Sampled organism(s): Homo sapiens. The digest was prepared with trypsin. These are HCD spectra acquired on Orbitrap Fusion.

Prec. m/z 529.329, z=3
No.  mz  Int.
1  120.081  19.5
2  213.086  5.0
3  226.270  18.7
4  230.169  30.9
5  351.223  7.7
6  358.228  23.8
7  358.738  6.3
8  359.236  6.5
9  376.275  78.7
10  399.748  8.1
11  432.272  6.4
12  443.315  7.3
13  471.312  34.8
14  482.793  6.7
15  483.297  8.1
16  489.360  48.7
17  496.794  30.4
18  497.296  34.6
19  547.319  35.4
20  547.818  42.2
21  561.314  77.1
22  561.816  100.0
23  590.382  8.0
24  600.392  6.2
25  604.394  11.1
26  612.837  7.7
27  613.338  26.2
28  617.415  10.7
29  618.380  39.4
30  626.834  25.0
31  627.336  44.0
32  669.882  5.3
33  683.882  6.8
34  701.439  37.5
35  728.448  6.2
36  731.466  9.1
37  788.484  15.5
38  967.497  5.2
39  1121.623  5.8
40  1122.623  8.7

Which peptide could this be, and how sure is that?
[TMT6plex]-QIFIGPPDIK[TMT6plex] (secure)

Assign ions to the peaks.
y1 +K[TMT6plex] (376.275), y2 +I (489.360), y4 +PD (701.439), y4++ (351.223), y5++ +P (399.748), b1 +[TMT6plex]-Q (358.228), b2 +I (471.312), b3 +F (618.380), b4 +I (731.466), b5 +G (788.484), a2 (443.315), a3 (590.382), immonium F (120.081), tag ion (230.169)

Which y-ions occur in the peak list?
y1, y2, y4 and y5.